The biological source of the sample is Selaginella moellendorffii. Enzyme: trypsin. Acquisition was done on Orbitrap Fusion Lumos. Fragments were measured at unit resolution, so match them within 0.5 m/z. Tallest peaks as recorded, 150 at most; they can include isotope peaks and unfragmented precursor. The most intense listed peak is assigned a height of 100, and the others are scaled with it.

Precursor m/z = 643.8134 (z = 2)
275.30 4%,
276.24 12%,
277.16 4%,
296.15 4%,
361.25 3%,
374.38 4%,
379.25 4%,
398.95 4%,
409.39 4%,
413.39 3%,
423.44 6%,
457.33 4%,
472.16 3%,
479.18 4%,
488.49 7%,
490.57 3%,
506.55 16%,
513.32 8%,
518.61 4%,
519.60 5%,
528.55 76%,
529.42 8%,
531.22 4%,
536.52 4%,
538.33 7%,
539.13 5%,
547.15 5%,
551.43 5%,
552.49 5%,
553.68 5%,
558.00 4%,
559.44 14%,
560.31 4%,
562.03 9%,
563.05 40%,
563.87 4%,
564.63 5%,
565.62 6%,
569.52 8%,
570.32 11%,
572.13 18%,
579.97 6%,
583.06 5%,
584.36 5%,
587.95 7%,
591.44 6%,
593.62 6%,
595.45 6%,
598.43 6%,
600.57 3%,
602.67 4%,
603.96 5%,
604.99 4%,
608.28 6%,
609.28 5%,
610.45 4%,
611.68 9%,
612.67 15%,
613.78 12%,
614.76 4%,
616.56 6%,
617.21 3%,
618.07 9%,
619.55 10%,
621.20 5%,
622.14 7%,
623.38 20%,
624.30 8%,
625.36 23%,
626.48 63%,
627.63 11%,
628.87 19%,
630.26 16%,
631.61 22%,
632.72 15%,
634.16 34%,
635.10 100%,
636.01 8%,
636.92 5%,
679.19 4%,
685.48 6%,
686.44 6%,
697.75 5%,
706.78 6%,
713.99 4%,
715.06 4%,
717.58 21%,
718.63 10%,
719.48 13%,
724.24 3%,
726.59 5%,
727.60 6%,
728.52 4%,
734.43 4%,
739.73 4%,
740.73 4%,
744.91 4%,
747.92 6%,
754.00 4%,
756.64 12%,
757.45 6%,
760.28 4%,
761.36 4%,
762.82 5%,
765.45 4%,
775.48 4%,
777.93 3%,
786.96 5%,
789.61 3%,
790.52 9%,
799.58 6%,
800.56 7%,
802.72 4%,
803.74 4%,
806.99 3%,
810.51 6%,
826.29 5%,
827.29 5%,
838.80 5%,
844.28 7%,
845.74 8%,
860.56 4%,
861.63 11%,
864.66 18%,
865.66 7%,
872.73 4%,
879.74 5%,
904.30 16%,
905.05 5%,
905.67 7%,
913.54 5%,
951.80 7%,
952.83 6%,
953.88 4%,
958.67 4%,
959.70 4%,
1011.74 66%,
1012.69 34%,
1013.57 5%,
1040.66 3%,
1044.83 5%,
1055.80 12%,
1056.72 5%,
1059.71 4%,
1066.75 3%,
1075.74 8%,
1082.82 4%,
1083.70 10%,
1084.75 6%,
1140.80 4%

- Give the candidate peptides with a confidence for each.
  FQFM[Oxidation]SAANVAGK (near certain, 99%)

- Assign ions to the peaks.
  635.10 is p-18(2+), 1011.74 is y10, 717.58 is y8, 864.66 is y9, 506.55 is y10(2+), 559.44 is y6, 276.24 is b2, 570.32 is b4, 718.63 is y8 isotope, 1083.70 is b10, 865.66 is y9 isotope, 488.49 is y5, 799.58 is b7, 1084.75 is b10 isotope, 423.44 is b3, 913.54 is b8, 560.31 is y6 isotope, 275.30 is y3, 374.38 is y4

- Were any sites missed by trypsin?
  It has none.

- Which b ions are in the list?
  b2, b3, b4, b7, b8 and b10.